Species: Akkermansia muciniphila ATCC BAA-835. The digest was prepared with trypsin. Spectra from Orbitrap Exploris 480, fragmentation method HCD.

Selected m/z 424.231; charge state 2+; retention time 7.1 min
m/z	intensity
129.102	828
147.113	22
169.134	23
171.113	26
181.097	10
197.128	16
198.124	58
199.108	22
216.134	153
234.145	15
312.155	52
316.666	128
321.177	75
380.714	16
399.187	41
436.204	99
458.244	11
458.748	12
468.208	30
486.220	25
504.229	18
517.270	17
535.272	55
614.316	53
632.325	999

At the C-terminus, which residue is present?
The residue is lysine (K).

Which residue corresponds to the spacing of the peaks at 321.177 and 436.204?
Here the gap is 115.027, a match for aspartate (D) with its residue mass of 115.027.

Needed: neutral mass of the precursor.
First m/z − 1.00728, then × 2: 846.447 Da.

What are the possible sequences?
SKPVDSSK
Estimated probability: 99%
Could also be: none found

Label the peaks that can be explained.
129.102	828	y1-H2O
147.113	22	y1
169.134	23	int PV-CO
171.113	26	?
181.097	10	?
197.128	16	int PV
198.124	58	b2-H2O
199.108	22	b2-NH3
216.134	153	b2
234.145	15	y2
312.155	52	int PVD
316.666	128	y6++
321.177	75	y3
380.714	16	y7++
399.187	41	int PVDS
436.204	99	y4
458.244	11	?
458.748	12	?
468.208	30	?
486.220	25	int PVDSS
504.229	18	?
517.270	17	?
535.272	55	y5
614.316	53	b6
632.325	999	y6

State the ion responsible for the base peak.
m/z 632.325 is y6: the last 6 residues (PVDSSK), charge 1+.